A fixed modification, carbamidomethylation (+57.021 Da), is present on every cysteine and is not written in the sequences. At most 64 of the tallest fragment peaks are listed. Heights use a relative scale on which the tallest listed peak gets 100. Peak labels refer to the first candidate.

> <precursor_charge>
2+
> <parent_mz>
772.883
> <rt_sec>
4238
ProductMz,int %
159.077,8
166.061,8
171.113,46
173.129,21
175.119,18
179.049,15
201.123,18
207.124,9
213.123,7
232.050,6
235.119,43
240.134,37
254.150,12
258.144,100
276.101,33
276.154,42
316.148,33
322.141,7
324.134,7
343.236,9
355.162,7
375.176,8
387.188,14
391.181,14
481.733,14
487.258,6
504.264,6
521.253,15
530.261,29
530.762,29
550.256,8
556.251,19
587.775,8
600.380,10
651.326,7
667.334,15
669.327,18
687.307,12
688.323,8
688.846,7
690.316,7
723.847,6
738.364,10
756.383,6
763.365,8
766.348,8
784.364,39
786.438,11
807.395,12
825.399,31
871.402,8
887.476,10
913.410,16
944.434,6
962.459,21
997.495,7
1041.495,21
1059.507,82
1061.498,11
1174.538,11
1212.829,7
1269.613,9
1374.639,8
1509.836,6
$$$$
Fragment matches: 276.154 [y(2)+ +EK]; 391.181 [y(3)+ +D]; 504.264 [y(4)+ +L]; 667.334 [y(5)+ +Y]; 738.364 [y(6)+ +A]; 825.399 [y(7)+ +S]; 962.459 [y(8)+ +H]; 481.733 [y(8)++]; 1059.507 [y(9)+ +P]; 530.261 [y(9)++]; 1174.538 [y(10)+ +D]; 587.775 [y(10)++]; 1374.639 [y(12)+ +SL]; 171.113 [b(2)+ +VA]; 258.144 [b(3)+ +S]; 807.395 [b(8)+]; 1041.495 [b(10)+ +AY]; 521.253 [b(10)++]; 1269.613 [b(12)+ +LD]; 944.434 [y(8)-H2O+]; 240.134 [b(3)-H2O+]; 159.077 [AS internal]; 173.129 [SL-CO internal]; 201.123 [SL internal]; 207.124 [PH-CO internal]; 235.119 [PH internal]; 316.148 [SLD internal]; 322.141 [SAY internal]; 387.188 [ASLD internal]; 556.251 [PHSAY internal]; 530.762 [y(9)++ 13C]
ID: VASLDPHSAYLDEK
Certainty: 99%
Also possible: none
Modified residues: none
Elemental formula: C68H105N17O24
Calculated monoisotopic mass: 1543.7518 Da
Explained intensity: 68%
Bonds covered: 11 of 13
Measured neutral mass: 1543.751 Da
Specificity: one end was not made by the enzyme
Order not shown by the fragments: V1-A2, E13-K14

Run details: The biological material was derived from Cupriavidus metallidurans CH34. The sample: medium: Tris-buffered mineral salt medium with sodium gluconate. The sample was digested using trypsin. The measurements used Orbitrap Exploris 480 as the mass spectrometer and HCD for fragmentation.